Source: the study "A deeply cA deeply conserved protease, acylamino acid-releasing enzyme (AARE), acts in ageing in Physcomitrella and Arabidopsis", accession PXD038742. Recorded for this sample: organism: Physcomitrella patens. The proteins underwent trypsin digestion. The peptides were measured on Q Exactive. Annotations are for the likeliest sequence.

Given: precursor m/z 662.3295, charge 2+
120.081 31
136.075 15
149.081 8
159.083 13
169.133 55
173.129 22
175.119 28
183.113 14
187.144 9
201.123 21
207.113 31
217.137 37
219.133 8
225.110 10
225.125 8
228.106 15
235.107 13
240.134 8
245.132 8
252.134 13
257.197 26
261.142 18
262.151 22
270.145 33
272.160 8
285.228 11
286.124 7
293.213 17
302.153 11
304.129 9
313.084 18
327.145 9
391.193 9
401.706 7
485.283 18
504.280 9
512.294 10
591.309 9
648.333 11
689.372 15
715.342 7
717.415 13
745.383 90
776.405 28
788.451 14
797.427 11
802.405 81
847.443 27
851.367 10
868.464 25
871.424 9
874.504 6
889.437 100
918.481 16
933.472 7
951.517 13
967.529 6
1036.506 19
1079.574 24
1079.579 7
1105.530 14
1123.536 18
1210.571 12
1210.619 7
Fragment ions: y1 175.119 | y2 262.151 | y3 391.193 | y4 504.280 | y5 591.309 | y6 648.333 | y7 745.383 | y8 802.405 | y8^2+ 401.706 | y9 889.437 | y10 1036.506 | y11 1123.536 | y12 1210.571 | b2 201.123 | b10 933.472 | y9-H2O 871.424 | y11-H2O 1105.530 | b2-H2O 183.113 | b3-H2O 270.145 | b8-H2O 715.342 | a2 173.129 | internal-SF-CO 207.113 | internal-SF 235.107 | imm(F) 120.081
Hits: {"LSSFSGPGSIESR": "99%"}
Modified residues: none
Formula: C56H90N16O21
Precursor mass error: -1.7 ppm
Backbone bonds with an ion: 12 of 12